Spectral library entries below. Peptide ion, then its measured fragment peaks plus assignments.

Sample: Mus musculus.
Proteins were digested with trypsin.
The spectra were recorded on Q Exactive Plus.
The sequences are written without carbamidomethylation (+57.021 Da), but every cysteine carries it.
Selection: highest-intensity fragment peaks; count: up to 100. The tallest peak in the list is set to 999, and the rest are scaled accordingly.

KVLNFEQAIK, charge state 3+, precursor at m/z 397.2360
(84.045,447) (imm. E-H2O)
(84.049,24)
(84.081,684) (imm. K-NH3)
(86.097,999) (imm. L/I)
(87.056,44) (imm. N)
(88.039,22)
(91.054,18)
(97.065,20)
(101.071,102) (imm. Q)
(101.107,52) (a1)
(102.055,310) (imm. E)
(103.054,22)
(110.071,266)
(115.075,23)
(120.081,844) (imm. F)
(123.080,51)
(127.087,19)
(128.107,22)
(129.066,19)
(129.102,528) (y1-H2O)
(129.111,25)
(130.049,27)
(130.086,236) (y1-NH3)
(136.075,261)
(147.112,359) (y1)
(155.081,22)
(157.133,118) (int. AI-CO)
(169.085,30)
(173.128,54)
(174.053,17)
(175.118,52)
(179.106,17)
(181.108,20)
(182.092,74)
(183.112,21)
(183.148,51)
(185.127,43) (int. AI)
(185.164,46) (int. VL-CO)
(187.143,25)
(195.113,18)
(197.128,23)
(197.164,85)
(198.123,18)
(200.103,52) (int. QA)
(201.123,109)
(209.102,79)
(210.159,26) (b2-H2O)
(211.144,59) (b2-NH3)
(213.159,20) (int. VL)
(215.138,21)
(217.097,47)
(228.134,20) (int. LN)
(228.170,50) (b2)
(234.123,20)
(240.097,28)
(242.185,17) (y2-H2O)
(245.092,25)
(260.196,128) (y2)
(277.115,23) (int. FE)
(284.170,17)
(294.180,31)
(309.662,17)
(311.134,66) (int. EQA-H2O)
(311.206,92)
(313.185,59) (int. QAI)
(322.186,25)
(323.244,55) (b3-H2O)
(325.658,20)
(329.145,23) (int. EQA)
(330.179,17)
(331.233,126) (y3)
(341.253,86) (b3)
(348.188,20)
(358.280,19)
(359.238,17)
(375.198,34)
(379.187,22)
(383.704,25)
(418.720,21)
(438.270,168) (b4-NH3)
(441.279,53) (y4-H2O)
(442.266,182) (y4-NH3)
(455.296,70) (b4)
(459.292,126) (y4)
(461.269,21)
(529.269,18)
(553.296,69)
(565.333,22)
(566.254,19)
(570.324,117) (y5-H2O)
(574.373,24) (a5)
(581.264,67)
(585.336,44) (b5-NH3)
(588.333,72) (y5)
(593.328,18)
(602.362,63) (b5)
(608.340,56)
(629.340,18)
(679.350,54)
(694.370,54)
Posterior probability: 99%

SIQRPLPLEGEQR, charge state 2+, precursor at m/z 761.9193
(129.102,102)
(147.112,136)
(157.364,69)
(173.128,164) (a2)
(175.119,808) (y1)
(201.123,182) (b2)
(251.114,111)
(265.219,73)
(268.139,93)
(290.615,94)
(303.177,999) (y2)
(305.227,92)
(485.283,462) (b4)
(489.241,363) (y4)
(577.257,93)
(695.418,124) (b6)
(738.293,83)
(744.387,90)
(752.915,95) (precursor-H2O²⁺)
(753.406,425) (precursor-NH3²⁺)
(828.403,260)
(1034.595,334) (b9)
(1038.558,789) (y9)
(1153.242,90)
(1177.644,134)
(1192.660,146) (a11)
(1220.665,620) (b11)
(1221.643,185)
(1222.665,120)
(1348.704,163)
Posterior probability: 99%